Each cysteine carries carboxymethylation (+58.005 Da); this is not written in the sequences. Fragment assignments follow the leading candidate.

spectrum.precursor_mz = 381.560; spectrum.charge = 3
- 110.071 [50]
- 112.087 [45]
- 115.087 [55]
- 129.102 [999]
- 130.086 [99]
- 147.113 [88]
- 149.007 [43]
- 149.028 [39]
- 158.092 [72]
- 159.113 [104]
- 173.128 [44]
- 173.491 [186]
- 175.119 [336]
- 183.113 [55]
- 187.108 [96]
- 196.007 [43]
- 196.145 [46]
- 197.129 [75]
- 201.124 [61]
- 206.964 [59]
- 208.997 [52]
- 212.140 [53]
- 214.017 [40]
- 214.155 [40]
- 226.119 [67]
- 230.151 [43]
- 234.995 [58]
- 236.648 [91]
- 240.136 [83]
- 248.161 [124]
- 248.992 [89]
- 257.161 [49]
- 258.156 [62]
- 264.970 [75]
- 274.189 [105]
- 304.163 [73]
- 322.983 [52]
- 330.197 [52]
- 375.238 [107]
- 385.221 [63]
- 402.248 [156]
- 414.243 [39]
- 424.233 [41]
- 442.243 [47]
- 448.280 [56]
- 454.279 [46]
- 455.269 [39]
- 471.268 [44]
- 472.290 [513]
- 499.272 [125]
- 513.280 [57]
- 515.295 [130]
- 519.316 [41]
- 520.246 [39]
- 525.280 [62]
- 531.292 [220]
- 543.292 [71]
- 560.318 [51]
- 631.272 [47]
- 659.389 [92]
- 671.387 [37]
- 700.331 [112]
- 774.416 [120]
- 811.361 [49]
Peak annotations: 175.119 [y1+ +R], 274.189 [y2+ +V], 375.238 [y3+ +T], 472.290 [y4+ +P], 236.648 [y4++], 258.156 [b2+ +RT], 442.243 [b4+ +PS], 543.292 [b5+ +T], 671.387 [b6+ +K], 158.092 [y1-NH3+], 257.161 [y2-NH3+], 454.279 [y4-H2O+], 424.233 [b4-H2O+], 525.280 [b5-H2O+], 515.295 [a5+], 112.087 [imm R-NH3]
Top hit: RTPSTKPTVR
Confidence: very strong, 99%
Could also be: none
PTMs: none
Formula: C48H87N17O15
Bond coverage: 7 of 9
Protein: Protein MTSS 2 (MTSS2, Q765P7)
Position in protein: 566-575
Protein's organism: Homo sapiens
Precursor neutral mass: 1141.658 Da
Order not shown by the fragments: R1-T2, P3-S4

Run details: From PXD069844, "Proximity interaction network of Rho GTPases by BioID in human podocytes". The sample material stems from Homo sapiens. Sample details: material: immortalized podocytes, streptavidin pulldown; treatment: BioID bait Rac1; genotype: nucleotide-free mutant. Digested with trypsin. The measurements were made on Orbitrap Fusion.